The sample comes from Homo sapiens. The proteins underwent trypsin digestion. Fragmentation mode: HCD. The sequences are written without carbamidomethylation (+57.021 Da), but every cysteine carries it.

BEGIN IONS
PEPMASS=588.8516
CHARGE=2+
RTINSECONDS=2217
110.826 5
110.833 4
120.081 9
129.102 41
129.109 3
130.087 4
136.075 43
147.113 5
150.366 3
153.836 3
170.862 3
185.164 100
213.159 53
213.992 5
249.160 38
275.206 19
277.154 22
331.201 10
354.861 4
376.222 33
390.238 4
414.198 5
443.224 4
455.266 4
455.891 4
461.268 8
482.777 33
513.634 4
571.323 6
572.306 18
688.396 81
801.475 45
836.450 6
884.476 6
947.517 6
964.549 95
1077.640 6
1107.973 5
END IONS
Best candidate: VLYLVQGEKK
Chance of being right: 0.99
Modifications: none
Chemical formula: C55H93N13O15
Bonds covered: 7 of 9
Protein match: Dynactin subunit 4 (DCTN4, Q9UJW0)
Measured neutral mass: 1175.689 Da
Residues whose order the peaks leave open: V5-Q6, G7-E8
Ions assigned: 129.102 = y1-18, 130.087 = y1-17, 136.075 = imm Y, 147.113 = y1, 185.164 = a2, 213.159 = b2, 249.160 = internal LY-28, 275.206 = y2, 277.154 = internal LY, 376.222 = b3, 390.238 = internal LYL, 414.198 = internal VQGE, 443.224 = internal QGEK, 461.268 = y4, 482.777 = y8^2, 571.323 = y5-18, 572.306 = y5-17, 688.396 = y6, 801.475 = y7, 884.476 = b8-18, 947.517 = y8-17, 964.549 = y8, 1077.640 = y9